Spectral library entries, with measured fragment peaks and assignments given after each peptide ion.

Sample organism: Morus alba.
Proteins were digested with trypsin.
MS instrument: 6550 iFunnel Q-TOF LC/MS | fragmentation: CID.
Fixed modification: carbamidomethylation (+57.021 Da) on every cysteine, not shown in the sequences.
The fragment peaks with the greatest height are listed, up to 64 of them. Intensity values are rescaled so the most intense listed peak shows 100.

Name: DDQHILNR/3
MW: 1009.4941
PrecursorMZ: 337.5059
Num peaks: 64
70.028 16
72.082 8
84.044 19 Imm-Q-NH3
86.096 100 Imm-L/I
87.100 13 Imm-L/I iso1
88.037 66
103.013 7
139.067 7
172.116 15
173.088 10
185.053 14
203.063 42 a2+
213.085 8
231.058 33 b2+
242.643 12
244.648 7
248.591 9 b4++
249.101 10
261.171 20
273.476 19
289.161 28 y2+
290.100 7
295.864 7
299.158 17
311.824 16
312.496 15
315.710 10
317.444 20
320.160 10
320.484 11
325.829 49
327.202 13
328.644 8
331.816 18
340.676 11
341.211 14
357.225 8
359.235 8
373.702 12
376.153 11
381.720 44
382.216 58 y6-NH3++
385.239 7
390.728 32 y6++
402.250 19 y3+
414.281 8
422.221 14
431.223 10
438.258 11
448.246 14 y7++
448.740 18
453.235 31
454.012 8
467.222 9
479.231 13
488.232 14
488.629 7
489.471 7
497.312 9
515.189 9
515.330 7 y4+
532.213 9
557.217 7
583.292 11
P(correct): 95%

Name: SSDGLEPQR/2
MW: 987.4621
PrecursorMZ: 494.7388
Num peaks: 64
60.041 10
61.009 14
71.084 30
73.083 11
86.098 15 Imm-L/I
87.003 14
88.036 16
94.011 9
121.031 18
129.099 13
147.075 32 a2+
159.071 16
173.055 10
175.069 66 b2+
189.088 34
193.115 22
196.020 7
196.099 7
203.061 25
212.041 71
212.886 6
213.039 7
214.038 15
226.037 14
229.111 8
253.067 8
255.062 34
258.142 26
265.052 16
266.027 19
271.056 10
272.081 29
281.060 84
283.057 100
286.136 8 internal DGL
334.193 17
351.129 14
357.701 7
400.229 49 y3+
401.226 18
407.713 18 y7++
408.204 24
424.174 7
432.212 17
441.796 11
454.753 24
460.197 17 b5+
476.733 9
479.209 9
480.283 36
482.525 25
484.203 13
485.720 9
485.757 8
486.233 43 precursor-NH3++
497.204 14
529.270 69 y4+
571.235 18 b6-H2O+
589.245 55 b6+
642.352 12 y5+
658.372 7
699.378 11 y6+
700.371 10
814.407 53 y7+
P(correct): 99%

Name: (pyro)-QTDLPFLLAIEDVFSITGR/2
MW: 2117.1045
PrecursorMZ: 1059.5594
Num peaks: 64
70.063 41 Imm-P
86.094 46 Imm-L/I
160.092 14
217.130 26
218.128 10
232.138 36 y2+
240.132 14
242.124 13
245.129 56 internal PF
258.713 12
271.101 20
287.175 15
310.113 18
330.217 26
333.184 34 y3+
334.192 17
358.209 79 internal LPF
371.333 12
393.310 41
394.302 15
411.295 20 internal LLAI
413.200 32 a4+
441.194 100 b4+
442.211 16
471.294 27 internal LPFL
533.300 33 y5+
538.248 31 b5+
542.331 80 internal PFLLA
595.309 11 y11-H2O++
639.323 13
657.338 12
680.377 25 y6+
681.370 15
685.314 48 b6+
686.328 12
687.485 11
749.424 15
763.883 22
764.616 18
779.427 15 y7+
798.402 82 b7+
839.460 53 y15++
883.487 10 a8+
894.471 28 y8+
895.988 18 y16++
899.494 13
911.482 90 b8+
944.493 17 y17-H2O++
951.496 17
952.264 11
982.509 14 b9+
1005.495 11 y9-H2O+
1013.448 11
1023.503 57 y9+
1095.603 21 b10+
1130.597 16
1136.584 69 y10+
1207.630 46 y11+
1208.668 22
1291.625 11
1320.713 15 y12+
1371.530 15
1433.792 18 y13+
1677.953 11
P(correct): 99%